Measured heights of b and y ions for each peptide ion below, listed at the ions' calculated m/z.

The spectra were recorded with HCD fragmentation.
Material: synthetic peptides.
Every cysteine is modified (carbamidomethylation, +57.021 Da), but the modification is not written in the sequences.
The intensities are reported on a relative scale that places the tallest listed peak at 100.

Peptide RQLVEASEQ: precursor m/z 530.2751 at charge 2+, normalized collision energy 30
147.076 | 100 (y1+); 249.163 | 2 (b4++); 276.119 | 8 (y2+); 285.167 | 2 (b2+); 313.685 | 3 (b5++)
349.203 | 2 (b6++); 363.151 | 6 (y3+); 398.251 | 4 (b3+); 434.188 | 3 (y4+); 497.319 | 20 (b4+)
563.231 | 3 (y5+); 626.362 | 24 (b5+); 697.399 | 30 (b6+); 784.431 | 32 (b7+); 913.474 | 75 (b8+)

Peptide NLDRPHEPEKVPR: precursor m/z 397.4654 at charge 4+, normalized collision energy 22
136.589 | 1 (y2++); 175.119 | 2 (y1+); 186.124 | 3 (y3++); 228.134 | 5 (b2+); 250.171 | 2 (y4++)
272.172 | 26 (y2+); 363.219 | 16 (y6++); 367.191 | 2 (b6++); 371.240 | 5 (y3+); 415.567 | 7 (y10+++)
427.740 | 2 (y7++); 431.712 | 2 (b7++); 439.230 | 5 (b11+++); 453.909 | 100 (y11+++); 491.604 | 45 (y12+++)
499.335 | 2 (y4+); 544.760 | 5 (b9++); 608.807 | 5 (b10++); 725.430 | 2 (y6+)

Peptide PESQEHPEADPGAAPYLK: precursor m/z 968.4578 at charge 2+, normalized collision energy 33
147.113 | 8 (y1+); 227.103 | 8 (b2+); 260.197 | 23 (y2+); 314.135 | 6 (b3+); 423.260 | 6 (y3+)
442.193 | 9 (b4+); 520.313 | 84 (y4+); 560.731 | 4 (b10++); 571.236 | 19 (b5+); 591.350 | 17 (y5+)
637.768 | 7 (b12++); 662.387 | 2 (y6+); 673.286 | 14 (b13++); 683.344 | 4 (y13++); 708.295 | 68 (b6+)
708.805 | 20 (b14++); 719.409 | 2 (y7+); 757.331 | 7 (b15++); 805.348 | 4 (b7+); 816.461 | 100 (y8+)
838.863 | 4 (b16++); 855.410 | 9 (y16++); 895.405 | 3 (b17++); 919.931 | 1 (y17++); 931.488 | 4 (y9+)
934.390 | 6 (b8+); 1002.525 | 4 (y10+); 1005.427 | 8 (b9+); 1120.454 | 63 (b10+); 1131.568 | 3 (y11+)
1228.621 | 41 (y12+); 1274.528 | 3 (b12+); 1345.566 | 12 (b13+); 1365.680 | 8 (y13+); 1416.603 | 26 (b14+)
1494.722 | 2 (y14+); 1676.719 | 2 (b16+)

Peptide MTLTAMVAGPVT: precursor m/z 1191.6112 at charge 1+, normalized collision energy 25
518.264 | 31 (b5+); 543.314 | 38 (y6+); 649.305 | 84 (b6+); 674.354 | 23 (y7+); 745.391 | 39 (y8+)
748.373 | 100 (b7+); 819.410 | 90 (b8+); 876.432 | 76 (b9+); 1072.553 | 47 (b11+)

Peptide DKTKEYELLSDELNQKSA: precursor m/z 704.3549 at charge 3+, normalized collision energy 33
173.092 | 8 (b3++); 177.087 | 29 (y2+); 244.129 | 29 (b2+); 305.182 | 44 (y3+); 345.177 | 11 (b3+)
383.193 | 7 (b6++); 433.241 | 23 (y4+); 447.714 | 12 (b7++); 473.272 | 13 (b4+); 496.238 | 7 (y9++)
504.256 | 58 (b8++); 547.283 | 55 (y5+); 560.798 | 18 (b9++); 602.314 | 18 (b5+); 604.314 | 13 (b10++)
660.367 | 34 (y6+); 661.827 | 26 (b11++); 726.349 | 11 (b12++); 765.378 | 21 (b6+); 782.891 | 8 (b13++)
789.410 | 24 (y7+); 839.912 | 6 (b14++); 894.420 | 55 (b7+); 904.437 | 34 (y8+); 991.469 | 71 (y9+)
1007.504 | 100 (b8+); 1104.553 | 19 (y10+); 1120.589 | 29 (b9+)